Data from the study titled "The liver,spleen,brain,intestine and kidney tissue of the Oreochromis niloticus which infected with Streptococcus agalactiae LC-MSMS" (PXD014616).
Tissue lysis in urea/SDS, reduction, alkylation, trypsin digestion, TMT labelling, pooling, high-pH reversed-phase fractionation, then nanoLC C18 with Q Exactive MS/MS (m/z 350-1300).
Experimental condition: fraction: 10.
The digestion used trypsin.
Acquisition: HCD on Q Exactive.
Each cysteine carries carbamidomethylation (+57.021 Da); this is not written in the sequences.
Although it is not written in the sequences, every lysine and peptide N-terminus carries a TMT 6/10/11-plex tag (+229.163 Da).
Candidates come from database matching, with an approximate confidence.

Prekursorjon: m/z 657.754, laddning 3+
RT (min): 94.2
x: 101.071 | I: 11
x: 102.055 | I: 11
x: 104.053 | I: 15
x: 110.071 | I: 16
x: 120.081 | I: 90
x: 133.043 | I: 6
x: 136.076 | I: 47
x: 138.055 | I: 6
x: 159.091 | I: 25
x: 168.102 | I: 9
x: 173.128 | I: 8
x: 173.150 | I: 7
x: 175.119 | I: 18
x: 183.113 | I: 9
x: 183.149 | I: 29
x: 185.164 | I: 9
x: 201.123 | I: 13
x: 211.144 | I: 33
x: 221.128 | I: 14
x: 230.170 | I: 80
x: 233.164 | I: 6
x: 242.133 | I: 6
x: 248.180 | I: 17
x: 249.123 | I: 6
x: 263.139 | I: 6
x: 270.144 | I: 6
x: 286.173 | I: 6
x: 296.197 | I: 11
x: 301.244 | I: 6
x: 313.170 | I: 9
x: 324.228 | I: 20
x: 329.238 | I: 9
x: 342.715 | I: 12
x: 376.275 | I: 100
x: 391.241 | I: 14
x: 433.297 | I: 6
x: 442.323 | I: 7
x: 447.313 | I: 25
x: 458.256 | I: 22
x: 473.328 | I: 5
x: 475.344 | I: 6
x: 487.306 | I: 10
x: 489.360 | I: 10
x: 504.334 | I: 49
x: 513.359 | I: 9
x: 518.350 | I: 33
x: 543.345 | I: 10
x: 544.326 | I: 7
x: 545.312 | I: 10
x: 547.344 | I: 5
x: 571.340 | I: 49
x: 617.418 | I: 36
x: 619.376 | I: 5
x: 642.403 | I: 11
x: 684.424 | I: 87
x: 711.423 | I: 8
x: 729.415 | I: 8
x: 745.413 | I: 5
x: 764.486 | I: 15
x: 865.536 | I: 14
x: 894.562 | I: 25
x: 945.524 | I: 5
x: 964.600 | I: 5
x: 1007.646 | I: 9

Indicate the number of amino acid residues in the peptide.
It contains 13 residues.

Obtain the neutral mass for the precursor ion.
The calculation (m/z − 1.00728) × 3 returns 1970.240 Da.

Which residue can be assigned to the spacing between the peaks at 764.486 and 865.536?
Delta = 101.050; match: threonine (T) (residue mass 101.048).

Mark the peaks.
{"376.275": "y1", "504.334": "y2", "617.418": "y3", "764.486": "y4", "865.536": "y5", "964.600": "y6", "458.256": "b2", "571.340": "b3", "684.424": "b4", "894.562": "b6", "1007.646": "b7", "487.306": "y2-17", "543.345": "a3", "173.128": "internal-VT-28", "183.113": "internal-VT-18", "183.149": "internal-IP-28", "201.123": "internal-VT", "211.144": "internal-IP", "221.128": "internal-TF-28", "249.123": "internal-TF", "324.228": "internal-LIP", "101.071": "immonium Q", "120.081": "immonium F", "230.170": "intact tag"}

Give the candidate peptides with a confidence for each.
NNLIPILVTFLQK
Est. probability: 0.99

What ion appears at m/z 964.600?
What appears at m/z 964.600 is y6, namely the last 6 residues (VTFLQK), charge 1+.

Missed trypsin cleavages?
There are none.

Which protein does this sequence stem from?
Myosin IG (MYO1G, A0A669DJN1), residues 696 to 708.

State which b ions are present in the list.
b2, b3, b4, b6 and b7.